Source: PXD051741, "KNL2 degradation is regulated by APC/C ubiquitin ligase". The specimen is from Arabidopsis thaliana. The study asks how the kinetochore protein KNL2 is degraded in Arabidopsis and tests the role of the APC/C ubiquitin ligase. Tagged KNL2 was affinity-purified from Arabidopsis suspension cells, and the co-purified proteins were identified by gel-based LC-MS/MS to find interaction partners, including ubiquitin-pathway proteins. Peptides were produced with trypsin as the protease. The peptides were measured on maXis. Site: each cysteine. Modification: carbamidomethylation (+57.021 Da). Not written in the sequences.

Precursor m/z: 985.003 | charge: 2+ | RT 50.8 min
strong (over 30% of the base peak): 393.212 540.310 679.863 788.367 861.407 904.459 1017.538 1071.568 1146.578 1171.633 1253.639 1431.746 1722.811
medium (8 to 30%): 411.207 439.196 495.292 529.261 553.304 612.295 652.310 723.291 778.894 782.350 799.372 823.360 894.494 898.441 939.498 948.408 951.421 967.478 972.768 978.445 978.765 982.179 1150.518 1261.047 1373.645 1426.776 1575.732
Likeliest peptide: SFGFVNFVSPEAAAVAVEK (confidence 90%)
Modifications: none
Formula: C92H137N21O27
Monoisotopic mass: 1967.9993 Da
Observed mass: 1967.991 Da
Order not fixed by the main ion series: S1-F4, S9-K19
Labelled peaks:
1071.568,y11
1431.746,y14
799.372,b7
439.196,b4
967.478,b9-18
782.350,b7-17
652.310,b6
898.441,b8